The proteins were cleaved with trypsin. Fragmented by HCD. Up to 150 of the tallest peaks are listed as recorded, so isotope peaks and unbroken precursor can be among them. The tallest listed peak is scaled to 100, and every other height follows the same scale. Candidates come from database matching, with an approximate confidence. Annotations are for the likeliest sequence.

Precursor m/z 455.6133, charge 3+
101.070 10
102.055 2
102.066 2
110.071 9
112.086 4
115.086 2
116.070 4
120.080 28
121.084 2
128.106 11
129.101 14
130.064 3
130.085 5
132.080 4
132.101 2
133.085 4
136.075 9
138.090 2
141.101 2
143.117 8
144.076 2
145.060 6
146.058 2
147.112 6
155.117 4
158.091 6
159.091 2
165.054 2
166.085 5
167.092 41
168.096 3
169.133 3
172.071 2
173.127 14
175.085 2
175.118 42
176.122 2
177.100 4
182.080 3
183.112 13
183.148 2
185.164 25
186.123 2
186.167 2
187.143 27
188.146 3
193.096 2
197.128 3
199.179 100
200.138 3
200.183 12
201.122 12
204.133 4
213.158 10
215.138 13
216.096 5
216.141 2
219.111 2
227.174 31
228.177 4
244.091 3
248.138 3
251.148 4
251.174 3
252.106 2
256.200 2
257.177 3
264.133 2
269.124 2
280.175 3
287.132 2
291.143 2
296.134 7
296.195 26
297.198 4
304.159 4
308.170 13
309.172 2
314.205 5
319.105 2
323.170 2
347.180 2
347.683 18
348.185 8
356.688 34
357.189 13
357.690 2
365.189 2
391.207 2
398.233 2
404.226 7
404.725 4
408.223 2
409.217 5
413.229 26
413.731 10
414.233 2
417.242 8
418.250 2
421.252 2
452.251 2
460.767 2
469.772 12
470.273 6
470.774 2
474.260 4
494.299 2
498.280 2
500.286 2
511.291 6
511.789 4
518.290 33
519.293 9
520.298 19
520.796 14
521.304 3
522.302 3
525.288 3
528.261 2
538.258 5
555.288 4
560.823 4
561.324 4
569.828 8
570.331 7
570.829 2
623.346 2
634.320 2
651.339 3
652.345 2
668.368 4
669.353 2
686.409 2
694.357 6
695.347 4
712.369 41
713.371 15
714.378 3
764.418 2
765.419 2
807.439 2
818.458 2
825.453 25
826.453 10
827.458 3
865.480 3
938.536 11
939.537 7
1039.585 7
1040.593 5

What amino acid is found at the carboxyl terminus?
Arginine, symbol R.

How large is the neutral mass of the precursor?
The m/z less the proton mass (1.00728), all multiplied by 3, is 1363.818 Da.

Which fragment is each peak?
199.18: a2, 175.12: y1, 712.37: y5, 356.69: y5++, 518.29: y4, 227.17: b2, 187.14: int(TL-CO), 413.23: y6++, 296.20: int(LVT-H2O), 185.16: int(LV-CO), 825.45: y6, 520.30: y8++, 347.68: y5-H2O++, 713.37: y5 isotope, 173.13: int(VT-CO), 520.80: y8++ isotope, 183.11: int(VT-H2O), 308.17: int(LH[Carbamidomethyl]), 215.14: int(TL), 357.19: y5++ isotope, 469.77: y7++, 200.18: a2 isotope, 201.12: int(VT), 938.54: y7, 826.45: y6 isotope, 213.16: int(LV), 413.73: y6++ isotope, 110.07: immonium H, 519.29: y4 isotope, 417.24: y3, 348.19: y5-H2O++ isotope, 569.83: y9++, 1039.59: y8, 404.23: y6-H2O++, 570.33: y9++ isotope, 939.54: y7 isotope, 296.13: int(H[Carbamidomethyl]T), 470.27: y7++ isotope, 511.29: y8-H2O++, 158.09: y1-NH3, 694.36: y5-H2O, 538.26: int(H[Carbamidomethyl]TLE), 314.21: int(LVT), 1040.59: y8 isotope, 409.22: int(LH[Carbamidomethyl]T), 560.82: y9-H2O++, 304.16: y2, 228.18: b2 isotope, 404.73: y6-H2O++ isotope, 695.35: y5-NH3, 561.32: y9-H2O++ isotope, 297.20: int(LVT-H2O) isotope, 511.79: y8-H2O++ isotope, 112.09: immonium R-NH3, 522.30: int(TLLH[Carbamidomethyl]), 197.13: int(TL-H2O), 714.38: y5 2nd isotope, 827.46: y6 2nd isotope, 280.18: int(LH[Carbamidomethyl]-CO), 188.15: int(TL-CO) isotope, 357.69: y5++ 2nd isotope, 176.12: y1 isotope, 102.06: immonium E, 470.77: y7++ 2nd isotope, 807.44: y6-H2O, 391.21: int(LH[Carbamidomethyl]T-H2O), 421.25: int(LLH[Carbamidomethyl]), 287.13: y2-NH3, 186.17: int(LV-CO) isotope, 570.83: y9++ 2nd isotope, 414.23: y6++ 2nd isotope, 460.77: y7-H2O++, 309.17: int(LH[Carbamidomethyl]) isotope, 216.14: int(TL) isotope

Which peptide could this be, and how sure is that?
ILVTLLH[Carbamidomethyl]TLER
Confidence: 0.90

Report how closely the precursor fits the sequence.
Calculated m/z 455.6135 implies an error of -0.5 ppm.

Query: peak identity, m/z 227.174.
m/z 227.174 is b2: the first 2 residues (IL), charge 1+.

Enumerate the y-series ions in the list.
y1, y2, y3, y4, y5, y6, y7, y8 and y9.

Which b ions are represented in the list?
b2.